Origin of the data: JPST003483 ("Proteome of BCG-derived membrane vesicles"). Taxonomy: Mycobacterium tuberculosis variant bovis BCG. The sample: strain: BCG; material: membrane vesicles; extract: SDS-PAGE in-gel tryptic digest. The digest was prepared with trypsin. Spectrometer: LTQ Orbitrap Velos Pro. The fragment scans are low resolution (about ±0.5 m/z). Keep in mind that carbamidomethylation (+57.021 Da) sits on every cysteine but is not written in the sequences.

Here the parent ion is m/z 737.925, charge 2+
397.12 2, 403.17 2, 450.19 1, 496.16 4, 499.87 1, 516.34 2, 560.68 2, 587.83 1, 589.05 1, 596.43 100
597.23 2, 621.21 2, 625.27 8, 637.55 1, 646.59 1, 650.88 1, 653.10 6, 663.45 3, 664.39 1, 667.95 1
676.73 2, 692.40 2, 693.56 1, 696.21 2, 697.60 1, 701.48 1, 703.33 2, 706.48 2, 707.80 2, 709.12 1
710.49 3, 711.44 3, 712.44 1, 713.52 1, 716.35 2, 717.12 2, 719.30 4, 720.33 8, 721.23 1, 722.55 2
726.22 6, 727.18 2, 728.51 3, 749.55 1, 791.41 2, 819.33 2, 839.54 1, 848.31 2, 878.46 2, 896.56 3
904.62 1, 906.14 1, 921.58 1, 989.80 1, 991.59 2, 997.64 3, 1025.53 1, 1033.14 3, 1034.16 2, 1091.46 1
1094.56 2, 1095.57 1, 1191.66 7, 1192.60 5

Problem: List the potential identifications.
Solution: GLLPPTFSLVGFAR
Certainty: confident, 99%

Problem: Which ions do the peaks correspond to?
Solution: [(896.56, "y8"), (1094.56, "y10 +PT"), (1191.66, "y11 +P"), (596.43, "y11(2+)"), (653.10, "y12(2+) +L"), (726.22, "b7"), (727.18, "b7+i"), (1095.57, "y10+i"), (1192.60, "y11+i")]

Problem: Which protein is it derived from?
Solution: Glucose-6-phosphate 1-dehydrogenase 2 (zwf2, P9WN73), residues 56 to 69.

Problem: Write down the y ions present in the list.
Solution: y8, y10, y11 and y12.